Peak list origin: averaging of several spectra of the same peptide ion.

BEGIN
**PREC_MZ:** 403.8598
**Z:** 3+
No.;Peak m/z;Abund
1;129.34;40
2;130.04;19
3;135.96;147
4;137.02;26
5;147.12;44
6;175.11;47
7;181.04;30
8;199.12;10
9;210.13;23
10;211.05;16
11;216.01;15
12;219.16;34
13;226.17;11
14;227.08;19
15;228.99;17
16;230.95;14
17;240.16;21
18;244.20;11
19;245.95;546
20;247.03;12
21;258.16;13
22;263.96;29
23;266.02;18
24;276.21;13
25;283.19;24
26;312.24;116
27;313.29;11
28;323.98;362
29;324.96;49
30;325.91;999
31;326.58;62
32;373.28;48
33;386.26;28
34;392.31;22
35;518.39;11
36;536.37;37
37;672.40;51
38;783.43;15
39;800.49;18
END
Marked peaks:
- 175.11: y1 +R
- 312.24: y2 +H
- 672.40: y6
- 135.96: Imm-Y
Proposed sequence: VFYQGSTDHR [good]
Stretches of unproven order: V1-Q4, G5-D8

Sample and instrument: Taxon: Zea mays. Fragmented by HCD. Fragment m/z values are accurate only to about 0.5.